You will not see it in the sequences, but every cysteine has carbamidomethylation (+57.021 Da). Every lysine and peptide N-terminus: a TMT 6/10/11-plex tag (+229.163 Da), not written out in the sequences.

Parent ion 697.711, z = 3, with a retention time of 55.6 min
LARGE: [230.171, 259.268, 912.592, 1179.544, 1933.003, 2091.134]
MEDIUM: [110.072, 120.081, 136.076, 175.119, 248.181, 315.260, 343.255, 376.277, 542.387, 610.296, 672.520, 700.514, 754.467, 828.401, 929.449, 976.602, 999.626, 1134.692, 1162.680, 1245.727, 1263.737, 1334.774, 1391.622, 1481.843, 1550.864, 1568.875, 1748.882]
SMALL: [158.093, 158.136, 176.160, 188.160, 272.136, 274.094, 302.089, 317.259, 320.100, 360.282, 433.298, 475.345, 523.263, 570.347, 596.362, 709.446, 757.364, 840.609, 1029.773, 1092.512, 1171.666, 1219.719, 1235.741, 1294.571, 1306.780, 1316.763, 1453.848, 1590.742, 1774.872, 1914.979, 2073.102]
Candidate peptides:
1. IKPDSYTAFSYANR [firm, 99%]
Theoretical neutral mass: 2090.1202 Da
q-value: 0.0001
Neutral mass: 2090.111 Da
Order taken from the database: Y11-N13
Explained peaks:
| m/z | ion |
|---|---|
| 120.081 | immonium F |
| 136.076 | immonium Y |
| 158.093 | y1-NH3 |
| 175.119 | y1 |
| 230.171 | intact tag |
| 272.136 | y2-NH3 |
| 315.260 | a1 |
| 343.255 | b1 |
| 523.263 | y4 |
| 570.347 | int. KPD |
| 610.296 | y5 |
| 672.520 | a2 |
| 700.514 | b2 |
| 757.364 | y6 |
| 828.401 | y7 |
| 912.592 | b4 |
| 929.449 | y8 |
| 999.626 | b5 |
| 1092.512 | y9 |
| 1134.692 | a6 |
| 1162.680 | b6 |
| 1179.544 | y10 |
| 1235.741 | a7 |
| 1245.727 | b7-H2O |
| 1263.737 | b7 |
| 1294.571 | y11 |
| 1306.780 | a8 |
| 1316.763 | b8-H2O |
| 1334.774 | b8 |
| 1391.622 | y12 |
| 1453.848 | a9 |
| 1481.843 | b9 |
| 1550.864 | b10-H2O |
| 1568.875 | b10 |
| 1748.882 | y13 |
| 2091.134 | parent |

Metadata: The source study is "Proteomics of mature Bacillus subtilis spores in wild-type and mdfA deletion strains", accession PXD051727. Taxonomy: Bacillus subtilis PY79. Digestion of the proteins employed trypsin. The instrument was Orbitrap Fusion.